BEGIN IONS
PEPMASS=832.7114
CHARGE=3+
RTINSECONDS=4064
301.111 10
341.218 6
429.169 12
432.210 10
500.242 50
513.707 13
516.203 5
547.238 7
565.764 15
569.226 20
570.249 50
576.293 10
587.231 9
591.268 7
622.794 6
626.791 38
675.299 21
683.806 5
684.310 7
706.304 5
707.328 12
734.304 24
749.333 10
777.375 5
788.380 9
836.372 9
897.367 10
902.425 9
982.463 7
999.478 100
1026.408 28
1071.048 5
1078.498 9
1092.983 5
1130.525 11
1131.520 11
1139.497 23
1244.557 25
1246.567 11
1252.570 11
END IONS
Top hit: (cam)-DQQSAFYEILNMPNLNEEQR (35%); D(cam)QQSAFYEILNMPNLNEEQR (25%); none of these (40%)
Neutral mass: 2495.112 Da
Annotated peaks, taking the likeliest candidate:
  999.478 y8
  500.242 y8^2+
  1026.408 b8
  1244.557 y10
  734.304 b6
  1139.497 b9
  675.299 y5
  569.226 b5-18
  565.764 y9^2+
  429.169 b3
  1131.520 y9 iso1
  1130.525 y9
  1252.570 b10
  897.367 b7
  301.111 b2
  788.380 y6
  902.425 y7
  341.218 ILN internal
  516.203 b4

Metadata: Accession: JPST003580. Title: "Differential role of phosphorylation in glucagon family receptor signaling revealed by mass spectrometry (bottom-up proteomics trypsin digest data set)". The specimen is from Homo sapiens. Experimental condition: strain: FreeStyle 293-F; material: cells; treatment: GIP (1-42); dose: 1 µM; time: 10 min. Peptides were generated by digestion with trypsin.